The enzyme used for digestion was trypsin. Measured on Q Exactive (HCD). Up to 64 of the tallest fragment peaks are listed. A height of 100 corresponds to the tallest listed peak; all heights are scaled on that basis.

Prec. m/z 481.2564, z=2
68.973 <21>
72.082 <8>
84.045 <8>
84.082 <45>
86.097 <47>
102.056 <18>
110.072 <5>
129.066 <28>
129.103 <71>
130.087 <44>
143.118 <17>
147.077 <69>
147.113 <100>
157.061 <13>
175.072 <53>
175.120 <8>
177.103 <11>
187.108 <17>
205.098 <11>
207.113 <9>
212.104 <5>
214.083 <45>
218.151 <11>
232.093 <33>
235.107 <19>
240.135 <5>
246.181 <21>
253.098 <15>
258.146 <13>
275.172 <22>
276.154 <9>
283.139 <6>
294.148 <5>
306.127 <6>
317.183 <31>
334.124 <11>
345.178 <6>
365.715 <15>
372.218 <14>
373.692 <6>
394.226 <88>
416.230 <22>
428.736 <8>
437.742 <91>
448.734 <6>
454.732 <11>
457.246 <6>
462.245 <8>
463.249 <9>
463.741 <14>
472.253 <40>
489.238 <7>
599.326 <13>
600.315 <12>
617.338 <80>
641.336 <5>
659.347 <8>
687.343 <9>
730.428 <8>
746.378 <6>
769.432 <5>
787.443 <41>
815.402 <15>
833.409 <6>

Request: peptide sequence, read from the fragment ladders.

The precursor is at m/z 481.2564, its charge is 2+, and its neutral mass is 960.498 Da.

Here is the y series, read from the C-terminus and starting from water plus a proton (19.018):
y1 147.113: +128.095 = K
y2 218.151: +71.038 = A
y3 275.172: +57.021 = G
y ion 617.338: +342.166 = tentatively R + W, order unknown
y ion 730.428: +113.090 = L/I
y ion 787.443: +57.015 = G
What remains between the final y ion and the whole peptide (MH+)? 174.06 = maybe S + S

From the N-terminus, the b series, with one proton (1.007) as its origin:
b2 175.072: +174.065 = maybe S + S
b3 232.093: +57.021 = G
b4 345.178: +113.085 = L/I
b ion 687.343: +342.165 = tentatively R + W, order unknown
b ion 815.402: +128.059 = tentatively Q, or A + G, order unknown
Delta mass, final b ion to full peptide (MH+ minus water): 128.09 = K

Sequence with mass gaps: <gap 174.065>GL<gap 342.165>GAK. L = Leu or Ile.

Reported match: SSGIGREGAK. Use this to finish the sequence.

174.065: SS, 174.064 by calculation
342.165: GRE, 342.165 by calculation
Calculated mass 960.499 Da; observed 960.498 Da.

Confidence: confident
Annotated peaks:
mz,ion
147.11,y1
218.15,y2
275.17,y3
617.34,y6
730.43,y7
365.72,y7++
787.44,y8
394.23,y8++
437.74,y9++
175.07,b2
232.09,b3
345.18,b4
687.34,b7
815.40,b9
129.10,y1-H2O
130.09,y1-NH3
258.15,y3-NH3
599.33,y6-H2O
600.32,y6-NH3
769.43,y8-H2O
428.74,y9-H2O++
157.06,b2-H2O
214.08,b3-H2O
147.08,a2
317.18,a4
659.35,a7
472.25,p-H2O++
129.07,int GA
84.05,E-H2O immonium
84.08,K-NH3 immonium
86.10,L/I immonium
102.06,E immonium